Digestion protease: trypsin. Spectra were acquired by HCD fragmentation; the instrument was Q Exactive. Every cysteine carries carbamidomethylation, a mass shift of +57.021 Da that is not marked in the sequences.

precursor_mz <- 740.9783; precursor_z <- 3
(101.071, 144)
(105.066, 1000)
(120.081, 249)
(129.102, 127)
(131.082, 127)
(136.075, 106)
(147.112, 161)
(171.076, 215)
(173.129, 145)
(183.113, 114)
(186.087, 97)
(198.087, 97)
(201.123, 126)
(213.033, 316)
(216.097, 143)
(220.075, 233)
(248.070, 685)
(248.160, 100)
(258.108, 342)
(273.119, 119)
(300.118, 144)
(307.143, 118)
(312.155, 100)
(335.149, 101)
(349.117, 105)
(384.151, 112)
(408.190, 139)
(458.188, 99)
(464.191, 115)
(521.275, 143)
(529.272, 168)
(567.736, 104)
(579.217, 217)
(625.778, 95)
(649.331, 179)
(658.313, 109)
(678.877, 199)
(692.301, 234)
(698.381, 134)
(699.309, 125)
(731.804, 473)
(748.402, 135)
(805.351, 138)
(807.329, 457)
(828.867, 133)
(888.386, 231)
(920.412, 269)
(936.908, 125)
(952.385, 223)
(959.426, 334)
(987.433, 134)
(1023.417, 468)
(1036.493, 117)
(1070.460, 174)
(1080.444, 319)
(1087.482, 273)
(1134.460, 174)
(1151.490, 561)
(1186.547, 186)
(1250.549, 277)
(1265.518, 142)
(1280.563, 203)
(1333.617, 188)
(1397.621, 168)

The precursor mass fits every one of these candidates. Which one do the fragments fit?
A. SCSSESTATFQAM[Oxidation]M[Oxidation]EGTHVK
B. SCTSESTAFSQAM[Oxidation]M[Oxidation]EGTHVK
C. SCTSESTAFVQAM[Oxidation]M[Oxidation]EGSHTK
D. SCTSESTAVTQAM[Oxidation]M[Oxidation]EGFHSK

Answer: C (SCTSESTAFVQAM[Oxidation]M[Oxidation]EGSHTK).

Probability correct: 0.99
Peak labels:
imm. Q	101.07
imm. F	120.08
y1-H2O	129.10
y1	147.11
a2	220.08
b2	248.07
y2	248.16
b3	349.12
y5	529.27
y10-NH3²⁺	567.74
y11²⁺	625.78
y6	658.31
y12²⁺	699.31
y7	805.35
y15²⁺	828.87
y8-CH4SO	888.39
y17²⁺	936.91
y8	952.39
y9-CH4SO	959.43
y18²⁺	987.43
y9	1023.42
y10-CH4SO	1087.48
y10-NH3	1134.46
y10	1151.49
y11-CH4SO	1186.55
y11	1250.55
y12-CH4SO	1333.62
y12	1397.62
Likely also present: QSGQCLDIDECR (2+), giving b2 216.10, b3 273.12, y2 335.15, y3 464.19, y4 579.22, y5 692.30, y6 807.33, y7 920.41, y8 1080.44, y10 1265.52